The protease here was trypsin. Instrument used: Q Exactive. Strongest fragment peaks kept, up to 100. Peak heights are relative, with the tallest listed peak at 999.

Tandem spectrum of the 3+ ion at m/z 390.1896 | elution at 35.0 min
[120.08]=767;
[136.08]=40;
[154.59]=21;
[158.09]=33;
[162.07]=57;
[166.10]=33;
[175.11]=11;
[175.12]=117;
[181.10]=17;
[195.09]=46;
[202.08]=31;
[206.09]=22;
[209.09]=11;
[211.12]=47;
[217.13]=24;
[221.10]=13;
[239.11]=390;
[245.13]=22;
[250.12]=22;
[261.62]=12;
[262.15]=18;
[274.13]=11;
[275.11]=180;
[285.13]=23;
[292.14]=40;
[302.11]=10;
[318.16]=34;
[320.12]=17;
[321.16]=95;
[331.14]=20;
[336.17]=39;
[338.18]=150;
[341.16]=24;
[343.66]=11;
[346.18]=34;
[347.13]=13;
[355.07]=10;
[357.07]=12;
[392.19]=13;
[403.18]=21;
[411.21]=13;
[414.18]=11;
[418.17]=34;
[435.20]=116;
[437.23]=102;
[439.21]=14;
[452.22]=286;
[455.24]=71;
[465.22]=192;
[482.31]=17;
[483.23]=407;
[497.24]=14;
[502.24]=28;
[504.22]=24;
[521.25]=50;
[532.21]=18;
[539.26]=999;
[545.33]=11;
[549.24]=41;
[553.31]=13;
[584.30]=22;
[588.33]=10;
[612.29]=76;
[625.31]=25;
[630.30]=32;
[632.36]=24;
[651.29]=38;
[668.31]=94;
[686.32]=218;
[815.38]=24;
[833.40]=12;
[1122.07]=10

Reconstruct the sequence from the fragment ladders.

The precursor, m/z 390.1896 with charge state 3+, has neutral mass 1167.547 Da.

The y ladder begins at 19.018 (water plus a proton) and is read from the C-terminus:
y1 175.12: +156.10 = R
y2 338.18: +163.06 = Y
y3 452.22: +114.04 = N
y4 539.26: +87.04 = S
y5 686.32: +147.06 = F
y6 833.40: +147.08 = F
Final y -> MH+: 335.15 = a gap that this step does not resolve

b ions read from the N-terminal end; the starting point is a proton (1.007):
b2 239.11: +238.10 = a gap that may be H + T (this step gives no order)
b3 336.17: +97.06 = P
b4 483.23: +147.06 = F
b5 630.30: +147.07 = F

Partial sequence: <238.10>PFFSNYR.

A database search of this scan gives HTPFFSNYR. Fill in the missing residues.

The gap of 238.10 is HT, calculated 238.107.
Total: 1167.546 Da calculated, 1167.547 Da from the precursor.

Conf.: 99%
Explained peaks: Imm-F at 120.08, Imm-Y at 136.08, y_1-NH3 at 158.09, y_1 at 175.12, internal SN at 202.08, a_2 at 211.12, internal PF-CO at 217.13, b_2-H2O at 221.10, b_2 at 239.11, internal PF at 245.13, y_4-NH3++ at 261.62, b_3-H2O at 318.16, y_2-NH3 at 321.16, b_3 at 336.17, y_2 at 338.18, y_5++ at 343.66, internal TPF at 346.18, internal PFF at 392.19, y_3-NH3 at 435.20, y_3 at 452.22, a_4 at 455.24, b_4-H2O at 465.22, b_4 at 483.23, y_4-H2O at 521.25, y_4 at 539.26, b_5-H2O at 612.29, b_5 at 630.30, y_5-H2O at 668.31, y_5 at 686.32, y_6-H2O at 815.38, y_6 at 833.40